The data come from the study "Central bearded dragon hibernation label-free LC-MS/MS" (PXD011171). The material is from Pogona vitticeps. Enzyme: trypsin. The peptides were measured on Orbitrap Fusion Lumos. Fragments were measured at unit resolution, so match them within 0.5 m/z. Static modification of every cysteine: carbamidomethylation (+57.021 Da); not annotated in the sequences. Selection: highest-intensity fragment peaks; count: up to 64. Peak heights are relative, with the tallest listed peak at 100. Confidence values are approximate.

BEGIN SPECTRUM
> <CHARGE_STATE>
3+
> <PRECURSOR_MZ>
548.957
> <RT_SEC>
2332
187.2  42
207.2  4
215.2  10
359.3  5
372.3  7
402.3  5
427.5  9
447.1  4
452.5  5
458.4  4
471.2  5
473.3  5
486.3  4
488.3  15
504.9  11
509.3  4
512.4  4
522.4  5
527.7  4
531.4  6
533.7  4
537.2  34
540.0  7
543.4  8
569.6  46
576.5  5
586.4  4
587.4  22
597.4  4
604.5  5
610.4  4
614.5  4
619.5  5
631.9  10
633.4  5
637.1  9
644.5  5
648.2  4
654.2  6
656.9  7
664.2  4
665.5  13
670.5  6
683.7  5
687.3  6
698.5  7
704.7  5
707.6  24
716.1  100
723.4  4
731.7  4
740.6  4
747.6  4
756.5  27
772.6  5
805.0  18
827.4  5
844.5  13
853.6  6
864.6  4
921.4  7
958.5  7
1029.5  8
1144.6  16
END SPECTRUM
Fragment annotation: 359.3 = y3 | 488.3 = y4 | 587.4 = y5 | 844.5 = y7 | 958.5 = y8 | 1029.5 = y9 | 1144.6 = y10 | 637.1 = y11^2+ | 665.5 = y12^2+ | 716.1 = y13^2+ | 772.6 = y14^2+ | 215.2 = b2 | 687.3 = b7 | 698.5 = y6-H2O | 827.4 = y7-NH3 | 187.2 = a2 | 473.3 = a5
Top candidate: TITGKDANQEVEIAR
Confidence: confident, 99%
PTMs: none
Calculated mass: 1643.8479 Da
Matched intensity: 44%
Cleavages seen: 11 of 14
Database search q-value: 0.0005
Source protein: cAMP-dependent protein kinase type II-alpha regulatory subunit (PRKAR2A, A0ABM5FJ26)
Position in protein: 325-339
Observed mass: 1643.849 Da
Residues whose order the peaks leave open: Q9-E10, I13-R15